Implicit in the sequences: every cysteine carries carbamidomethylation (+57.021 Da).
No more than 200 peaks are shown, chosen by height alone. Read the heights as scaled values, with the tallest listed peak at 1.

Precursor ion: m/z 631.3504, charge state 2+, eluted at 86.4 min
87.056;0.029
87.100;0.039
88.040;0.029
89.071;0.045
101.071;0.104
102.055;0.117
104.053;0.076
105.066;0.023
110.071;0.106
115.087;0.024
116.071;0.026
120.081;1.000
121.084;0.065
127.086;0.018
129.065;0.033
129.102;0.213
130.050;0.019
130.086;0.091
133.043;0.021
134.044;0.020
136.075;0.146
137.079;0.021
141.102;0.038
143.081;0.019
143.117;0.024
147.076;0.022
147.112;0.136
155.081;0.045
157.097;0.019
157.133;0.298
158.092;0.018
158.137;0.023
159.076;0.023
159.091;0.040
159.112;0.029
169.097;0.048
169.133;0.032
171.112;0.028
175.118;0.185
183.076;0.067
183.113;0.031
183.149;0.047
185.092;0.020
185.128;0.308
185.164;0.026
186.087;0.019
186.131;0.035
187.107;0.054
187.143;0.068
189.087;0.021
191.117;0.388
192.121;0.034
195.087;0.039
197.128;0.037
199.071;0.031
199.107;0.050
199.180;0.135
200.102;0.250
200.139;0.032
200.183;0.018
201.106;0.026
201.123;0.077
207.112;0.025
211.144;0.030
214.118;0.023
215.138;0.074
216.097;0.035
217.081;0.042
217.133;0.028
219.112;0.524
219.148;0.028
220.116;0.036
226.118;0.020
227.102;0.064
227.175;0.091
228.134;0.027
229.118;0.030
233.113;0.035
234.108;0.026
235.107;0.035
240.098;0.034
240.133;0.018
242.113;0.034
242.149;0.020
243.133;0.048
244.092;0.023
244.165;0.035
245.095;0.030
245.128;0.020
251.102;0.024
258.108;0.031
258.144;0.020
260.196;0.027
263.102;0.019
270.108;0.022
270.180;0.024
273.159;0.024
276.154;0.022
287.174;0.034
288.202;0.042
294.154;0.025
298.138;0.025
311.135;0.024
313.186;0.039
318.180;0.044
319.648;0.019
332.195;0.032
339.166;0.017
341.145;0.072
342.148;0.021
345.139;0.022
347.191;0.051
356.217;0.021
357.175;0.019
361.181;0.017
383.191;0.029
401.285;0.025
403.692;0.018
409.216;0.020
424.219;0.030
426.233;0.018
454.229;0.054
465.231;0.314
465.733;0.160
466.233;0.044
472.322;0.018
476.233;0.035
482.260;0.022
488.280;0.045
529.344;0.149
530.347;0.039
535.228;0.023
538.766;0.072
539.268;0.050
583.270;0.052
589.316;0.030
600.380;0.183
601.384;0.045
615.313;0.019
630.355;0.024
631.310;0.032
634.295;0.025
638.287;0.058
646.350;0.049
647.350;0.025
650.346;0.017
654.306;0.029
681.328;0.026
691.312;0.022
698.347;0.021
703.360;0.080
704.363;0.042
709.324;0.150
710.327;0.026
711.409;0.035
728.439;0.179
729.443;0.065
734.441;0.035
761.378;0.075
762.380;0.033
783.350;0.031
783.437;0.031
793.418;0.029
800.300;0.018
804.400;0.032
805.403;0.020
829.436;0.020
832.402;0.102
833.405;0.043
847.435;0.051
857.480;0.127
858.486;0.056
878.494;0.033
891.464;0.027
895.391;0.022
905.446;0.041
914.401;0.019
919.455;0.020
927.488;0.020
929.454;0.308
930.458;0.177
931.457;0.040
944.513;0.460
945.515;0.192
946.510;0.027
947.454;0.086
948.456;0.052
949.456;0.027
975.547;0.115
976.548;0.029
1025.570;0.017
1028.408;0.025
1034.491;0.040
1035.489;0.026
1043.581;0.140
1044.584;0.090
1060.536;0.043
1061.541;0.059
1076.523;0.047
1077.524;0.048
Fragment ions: 120.081 [imm(F)]; 219.112 [b2]; 944.513 [y9]; 191.117 [a2]; 200.102 [internal-AGA]; 945.515 [y9 iso1]; 175.118 [y1]; 600.380 [y6]; 728.439 [y7]; 529.344 [y5]; 1043.581 [y10]; 857.480 [y8]; 102.055 [imm(E)]; 101.071 [imm(Q)]; 1044.584 [y10 iso1]; 121.084 [imm(F) iso1]; 729.443 [y7 iso1]; 858.486 [y8 iso1]; 601.384 [y6 iso1]; 318.180 [b3]; 288.202 [y2]; 313.186 [internal-AGAL]; 530.347 [y5 iso1]; 220.116 [b2 iso1]; 711.409 [y7-NH3]; 192.121 [a2 iso1]; 946.510 [y9 iso2]; 201.106 [internal-AGA iso1]; 401.285 [y3]; 345.139 [internal-SEQ]; 242.149 [internal-GAL]; 927.488 [y9-NH3]; 158.092 [y1-NH3]; 472.322 [y4]; 1025.570 [y10-H2O]
Putative peptide: AFVSEQAGALLR (confidence 0.99)
Theoretical neutral mass: 1260.6826 Da
Precursor mass error: +2.9 ppm
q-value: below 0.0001
Protein match: Uncharacterized LOC115594137 (si:dkey-250d21.1, A0A671VPK0)
Protein positions: 1032-1043
Neutral mass: 1260.686 Da
Order not shown by the fragments: A1-F2
Probable second peptide in the scan: GHVTQDAPIPGSPLYTIK, charge 3, m/z 632.01; its peaks: 147.112 [y1]; 195.087 [b2]; 260.196 [y2]; 294.154 [b3]; 638.287 [b6]; 709.324 [b7]; 734.441 [y6]; 878.494 [y8]; 919.455 [b9]; 975.547 [y9]

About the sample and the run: Sample source (organism): Sparus aurata. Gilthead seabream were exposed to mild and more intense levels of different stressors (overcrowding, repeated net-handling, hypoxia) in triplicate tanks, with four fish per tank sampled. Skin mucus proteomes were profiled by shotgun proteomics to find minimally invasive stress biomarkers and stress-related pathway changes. Sample details: material: skin mucus; treatment: hypoxia. Enzyme used for proteolysis: trypsin. MS/MS acquired on Q Exactive.